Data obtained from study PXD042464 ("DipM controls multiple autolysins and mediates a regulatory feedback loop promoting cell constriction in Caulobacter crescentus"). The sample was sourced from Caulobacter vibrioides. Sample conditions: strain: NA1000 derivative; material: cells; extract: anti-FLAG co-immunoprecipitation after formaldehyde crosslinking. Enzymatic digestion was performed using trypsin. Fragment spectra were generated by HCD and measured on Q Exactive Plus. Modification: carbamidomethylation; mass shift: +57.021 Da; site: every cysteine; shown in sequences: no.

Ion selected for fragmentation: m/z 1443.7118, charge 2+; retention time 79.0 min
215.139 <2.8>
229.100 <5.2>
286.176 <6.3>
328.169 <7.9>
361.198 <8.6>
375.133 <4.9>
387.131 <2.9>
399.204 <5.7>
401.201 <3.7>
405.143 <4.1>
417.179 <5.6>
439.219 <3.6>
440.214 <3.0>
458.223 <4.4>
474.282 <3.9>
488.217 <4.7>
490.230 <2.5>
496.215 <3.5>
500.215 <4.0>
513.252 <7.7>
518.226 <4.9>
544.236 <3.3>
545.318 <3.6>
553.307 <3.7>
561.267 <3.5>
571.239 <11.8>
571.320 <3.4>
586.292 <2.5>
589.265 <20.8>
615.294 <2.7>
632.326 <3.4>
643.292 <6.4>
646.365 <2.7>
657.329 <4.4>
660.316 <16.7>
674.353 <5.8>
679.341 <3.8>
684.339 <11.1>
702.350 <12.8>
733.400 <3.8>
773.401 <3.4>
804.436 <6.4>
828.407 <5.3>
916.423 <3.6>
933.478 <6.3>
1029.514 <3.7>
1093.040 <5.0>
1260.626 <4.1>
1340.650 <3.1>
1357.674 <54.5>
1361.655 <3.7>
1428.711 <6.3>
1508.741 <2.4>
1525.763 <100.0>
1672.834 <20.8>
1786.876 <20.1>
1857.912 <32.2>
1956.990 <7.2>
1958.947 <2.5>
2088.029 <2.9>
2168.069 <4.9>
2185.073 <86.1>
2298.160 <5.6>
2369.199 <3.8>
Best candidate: GMDTLALPMVANFPAPPTEEASTAIWR (firm, 99%)
Modifications: none
Formula: C129H200N32O39S2
Calculated monoisotopic mass: 2885.4092 Da
Precursor mass error: -0.0 ppm
Share of listed intensity explained: 86%
Bonds covered: 20 of 26
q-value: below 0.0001
From protein: Soluble lytic murein transglycosylase SdpA (sdpA, A0A0H3C7P1)
Protein positions: 279-305
Fragment assignments:
215.139 <2.8> (internal-TL)
229.100 <5.2> (internal-PM)
286.176 <6.3> (internal-TLA)
328.169 <7.9> (internal-PMV)
361.198 <8.6> (y2)
375.133 <4.9> (none)
387.131 <2.9> (b4-H2O)
399.204 <5.7> (internal-PMVA)
401.201 <3.7> (internal-DTLA)
405.143 <4.1> (b4)
417.179 <5.6> (none)
439.219 <3.6> (none)
440.214 <3.0> (none)
458.223 <4.4> (none)
474.282 <3.9> (y3)
488.217 <4.7> (none)
490.230 <2.5> (a5)
496.215 <3.5> (none)
500.215 <4.0> (b5-H2O)
513.252 <7.7> (internal-PMVAN)
518.226 <4.9> (b5)
544.236 <3.3> (none)
545.318 <3.6> (y4)
553.307 <3.7> (none)
561.267 <3.5> (a6)
571.239 <11.8> (none)
571.320 <3.4> (none)
586.292 <2.5> (none)
589.265 <20.8> (b6)
615.294 <2.7> (none)
632.326 <3.4> (none)
643.292 <6.4> (none)
646.365 <2.7> (y5)
657.329 <4.4> (none)
660.316 <16.7> (internal-PMVANF)
674.353 <5.8> (a7)
679.341 <3.8> (none)
684.339 <11.1> (b7-H2O)
702.350 <12.8> (b7)
733.400 <3.8> (y6)
773.401 <3.4> (none)
804.436 <6.4> (y7)
828.407 <5.3> (y15-NH3++)
916.423 <3.6> (none)
933.478 <6.3> (y8)
1029.514 <3.7> (b10)
1093.040 <5.0> (y20++)
1260.626 <4.1> (y11)
1340.650 <3.1> (y12-NH3)
1357.674 <54.5> (y12)
1361.655 <3.7> (b13)
1428.711 <6.3> (y13)
1508.741 <2.4> (y14-NH3)
1525.763 <100.0> (y14)
1672.834 <20.8> (y15)
1786.876 <20.1> (y16)
1857.912 <32.2> (y17)
1956.990 <7.2> (y18)
1958.947 <2.5> (none)
2088.029 <2.9> (y19)
2168.069 <4.9> (none)
2185.073 <86.1> (y20)
2298.160 <5.6> (y21)
2369.199 <3.8> (y22)